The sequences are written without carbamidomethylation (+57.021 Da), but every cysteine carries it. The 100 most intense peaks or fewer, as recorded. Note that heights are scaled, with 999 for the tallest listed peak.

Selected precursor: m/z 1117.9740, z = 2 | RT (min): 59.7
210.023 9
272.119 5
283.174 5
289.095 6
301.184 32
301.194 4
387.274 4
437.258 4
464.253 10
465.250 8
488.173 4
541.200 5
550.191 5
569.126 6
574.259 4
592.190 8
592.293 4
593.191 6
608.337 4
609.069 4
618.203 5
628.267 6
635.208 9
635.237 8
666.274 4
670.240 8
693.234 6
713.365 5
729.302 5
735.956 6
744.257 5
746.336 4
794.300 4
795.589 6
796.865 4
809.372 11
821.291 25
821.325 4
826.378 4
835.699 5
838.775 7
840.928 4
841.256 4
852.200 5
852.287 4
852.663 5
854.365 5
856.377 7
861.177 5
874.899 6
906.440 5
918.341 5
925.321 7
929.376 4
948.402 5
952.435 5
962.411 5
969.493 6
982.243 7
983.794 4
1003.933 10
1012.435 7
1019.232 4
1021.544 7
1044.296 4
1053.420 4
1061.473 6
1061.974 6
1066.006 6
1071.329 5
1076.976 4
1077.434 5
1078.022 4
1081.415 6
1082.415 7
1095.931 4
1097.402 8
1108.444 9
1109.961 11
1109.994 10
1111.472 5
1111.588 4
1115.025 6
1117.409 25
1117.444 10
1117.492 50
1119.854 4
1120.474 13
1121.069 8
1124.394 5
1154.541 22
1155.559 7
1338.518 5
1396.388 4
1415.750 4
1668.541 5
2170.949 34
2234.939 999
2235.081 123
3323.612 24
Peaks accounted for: y3 +PGK = 301.184, y4 +Y = 464.253, y10 = 1154.541, b4 = 488.173, b5 +M[+15.9949] = 635.208, b6 +W = 821.291, b7 +P = 918.341, b8 +Y = 1081.415, a8 = 1053.420, precursor = 2234.939, b8 isotope = 1082.415
Plausible peptides:
1. DPQM[+15.9949]M[+15.9949]WPYPYSQSQYPGK: 0.60

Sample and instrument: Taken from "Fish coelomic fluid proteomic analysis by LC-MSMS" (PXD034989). Peptides were produced with trypsin as the protease. The mass spectrometer used for acquisition was timsTOF Pro.